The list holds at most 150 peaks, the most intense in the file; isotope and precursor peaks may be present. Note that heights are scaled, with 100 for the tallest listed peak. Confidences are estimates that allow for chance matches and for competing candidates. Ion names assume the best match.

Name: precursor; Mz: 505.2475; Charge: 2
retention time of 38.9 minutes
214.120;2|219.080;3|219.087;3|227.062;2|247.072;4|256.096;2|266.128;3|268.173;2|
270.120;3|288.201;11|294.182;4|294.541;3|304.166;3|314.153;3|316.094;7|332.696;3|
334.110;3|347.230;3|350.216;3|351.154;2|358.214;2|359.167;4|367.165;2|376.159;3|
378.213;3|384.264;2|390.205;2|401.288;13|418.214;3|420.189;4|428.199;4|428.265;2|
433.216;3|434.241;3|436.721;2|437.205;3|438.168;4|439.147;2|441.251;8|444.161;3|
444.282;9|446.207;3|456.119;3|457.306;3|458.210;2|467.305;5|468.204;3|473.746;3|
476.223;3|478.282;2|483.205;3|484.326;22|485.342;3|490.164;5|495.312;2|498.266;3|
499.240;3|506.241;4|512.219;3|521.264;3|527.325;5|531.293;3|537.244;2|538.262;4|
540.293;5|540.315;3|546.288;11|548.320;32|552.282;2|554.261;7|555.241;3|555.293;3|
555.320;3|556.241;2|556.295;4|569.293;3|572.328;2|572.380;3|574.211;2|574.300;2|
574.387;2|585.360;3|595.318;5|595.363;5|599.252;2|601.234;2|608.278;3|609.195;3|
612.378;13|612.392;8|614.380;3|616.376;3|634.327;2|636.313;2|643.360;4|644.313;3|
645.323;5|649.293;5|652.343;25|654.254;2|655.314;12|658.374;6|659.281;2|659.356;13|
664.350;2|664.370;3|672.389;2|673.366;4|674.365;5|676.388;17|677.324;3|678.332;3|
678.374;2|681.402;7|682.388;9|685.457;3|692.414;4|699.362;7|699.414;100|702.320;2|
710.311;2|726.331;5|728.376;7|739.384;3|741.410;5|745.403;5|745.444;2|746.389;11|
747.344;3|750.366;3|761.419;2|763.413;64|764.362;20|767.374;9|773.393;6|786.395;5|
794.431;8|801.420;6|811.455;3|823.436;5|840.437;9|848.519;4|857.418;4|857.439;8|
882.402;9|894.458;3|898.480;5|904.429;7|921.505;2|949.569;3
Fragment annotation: 288.201: y2+, 401.288: y3+, 548.320: y4+, 676.388: y5+, 763.413: y6+, 894.458: y7+, 247.072: b2+, 334.110: b3+, 609.195: b5+, 384.264: y3-NH3+, 484.326: y4-CH4SO+, 531.293: y4-NH3+, 659.356: y5-NH3+, 699.414: y6-CH4SO+, 745.403: y6-H2O+, 746.389: y6-NH3+, 316.094: b3-H2O+, 444.161: b4-H2O+, 219.080: a2+
Best candidate: DMSQM(ox)ILR
Est. probability: 99%
Precursor error: +7.1 ppm
Matched intensity: 37%
Cleavages seen: 6 of 7
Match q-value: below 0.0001
From protein: Protein-arginine deiminase type-2 (PADI2, Q9Y2J8)
Residues: 180-187
Precursor neutral mass: 1008.480 Da
Residues the ladder does not order: L7-R8

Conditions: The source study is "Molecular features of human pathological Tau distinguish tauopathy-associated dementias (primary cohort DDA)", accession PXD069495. The origin of the sample is Homo sapiens. Sample details: material: cerebral cortex; clinical group: Alzheimer disease; extract: sarkosyl-insoluble fraction. Enzyme used for proteolysis: trypsin. Run on timsTOF Pro.